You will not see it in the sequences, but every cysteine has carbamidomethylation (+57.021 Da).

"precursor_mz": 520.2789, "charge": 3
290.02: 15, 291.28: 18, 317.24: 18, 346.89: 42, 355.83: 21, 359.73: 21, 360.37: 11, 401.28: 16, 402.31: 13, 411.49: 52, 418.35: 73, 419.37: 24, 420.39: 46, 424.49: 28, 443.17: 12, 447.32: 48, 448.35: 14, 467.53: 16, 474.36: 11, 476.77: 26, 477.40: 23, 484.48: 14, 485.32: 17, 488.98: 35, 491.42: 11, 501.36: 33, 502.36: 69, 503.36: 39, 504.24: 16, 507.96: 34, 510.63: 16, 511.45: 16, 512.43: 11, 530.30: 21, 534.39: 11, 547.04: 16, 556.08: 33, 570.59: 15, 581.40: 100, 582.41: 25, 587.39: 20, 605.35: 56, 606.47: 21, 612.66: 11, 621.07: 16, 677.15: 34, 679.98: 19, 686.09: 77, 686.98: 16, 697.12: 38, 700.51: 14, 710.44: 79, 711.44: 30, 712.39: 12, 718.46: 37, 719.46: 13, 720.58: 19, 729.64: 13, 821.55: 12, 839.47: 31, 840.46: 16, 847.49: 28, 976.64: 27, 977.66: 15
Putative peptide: NRDLGREIEN[+0.9840]LTK, probability 0.45 / something unlisted, probability 0.55
Identified fragments:
290.02: 15 ?, 291.28: 18 ?, 317.24: 18 ?, 346.89: 42 ?, 355.83: 21 ?, 359.73: 21 y6(2+), 360.37: 11 ?, 401.28: 16 ?, 402.31: 13 ?, 411.49: 52 ?, 418.35: 73 ?, 419.37: 24 ?, 420.39: 46 ?, 424.49: 28 y7(2+), 443.17: 12 ?, 447.32: 48 ?, 448.35: 14 ?, 467.53: 16 ?, 474.36: 11 ?, 476.77: 26 ?, 477.40: 23 ?, 484.48: 14 ?, 485.32: 17 ?, 488.98: 35 ?, 491.42: 11 ?, 501.36: 33 ?, 502.36: 69 y8(2+), 503.36: 39 ?, 504.24: 16 ?, 507.96: 34 ?, 510.63: 16 ?, 511.45: 16 ?, 512.43: 11 ?, 530.30: 21 ?, 534.39: 11 ?, 547.04: 16 ?, 556.08: 33 ?, 570.59: 15 ?, 581.40: 100 ?, 582.41: 25 ?, 587.39: 20 y10(2+) or y5-18, 605.35: 56 y5, 606.47: 21 y5+i, 612.66: 11 ?, 621.07: 16 ?, 677.15: 34 ?, 679.98: 19 ?, 686.09: 77 ?, 686.98: 16 ?, 697.12: 38 ?, 700.51: 14 ?, 710.44: 79 ?, 711.44: 30 ?, 712.39: 12 ?, 718.46: 37 y6, 719.46: 13 y6+i, 720.58: 19 ?, 729.64: 13 ?, 821.55: 12 ?, 839.47: 31 ?, 840.46: 16 ?, 847.49: 28 y7, 976.64: 27 ?, 977.66: 15 ?

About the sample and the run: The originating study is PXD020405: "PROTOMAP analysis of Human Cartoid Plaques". The material is from Homo sapiens. Recorded for this sample: material: carotid atherosclerotic plaque tissue; clinical group: carotid atherosclerosis; method: SDS-PAGE in-gel tryptic digest, label-free LC-MS/MS; fraction: gel band 1. Peptides were produced with trypsin as the protease. Fragmentation was carried out by CID. Fragments were measured at unit resolution, so match them within 0.5 m/z.